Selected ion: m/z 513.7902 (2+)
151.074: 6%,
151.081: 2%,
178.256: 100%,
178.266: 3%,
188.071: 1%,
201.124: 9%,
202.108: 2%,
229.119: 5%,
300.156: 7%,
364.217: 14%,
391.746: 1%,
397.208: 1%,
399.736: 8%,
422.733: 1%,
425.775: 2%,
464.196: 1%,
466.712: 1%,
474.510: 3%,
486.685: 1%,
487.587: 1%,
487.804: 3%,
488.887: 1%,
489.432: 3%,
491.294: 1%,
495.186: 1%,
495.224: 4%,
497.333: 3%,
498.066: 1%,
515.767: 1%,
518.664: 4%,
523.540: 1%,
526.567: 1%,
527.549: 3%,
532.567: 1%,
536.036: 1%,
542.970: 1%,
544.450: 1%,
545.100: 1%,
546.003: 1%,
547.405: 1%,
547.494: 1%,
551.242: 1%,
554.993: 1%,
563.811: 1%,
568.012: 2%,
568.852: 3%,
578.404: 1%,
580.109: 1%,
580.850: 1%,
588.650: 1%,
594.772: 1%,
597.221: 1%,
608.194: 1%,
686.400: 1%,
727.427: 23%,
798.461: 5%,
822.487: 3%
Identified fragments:
727.43	y_6
364.22	y_6^2
201.12	a_2
399.74	y_7^2
300.16	b_3
229.12	b_2
798.46	y_7
822.49	b_8
397.21	b_4
Sequence: DIAPGLRVW (prob. 99%)
Mods: none | Molecular formula: C48H75N13O12 | Theoretical neutral mass: 1025.5658 Da | Precursor mass error: +0.0 ppm | Species: Homo sapiens

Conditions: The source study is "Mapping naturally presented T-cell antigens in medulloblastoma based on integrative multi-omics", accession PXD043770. Organism of origin: Homo sapiens. Experimental condition: material: brain tumor tissue; clinical group: medulloblastoma; extract: HLA class I immunoprecipitation (W6/32). Note that the peptides were measured with no protease digestion. Which instrument and fragmentation? Orbitrap Fusion Lumos and CID.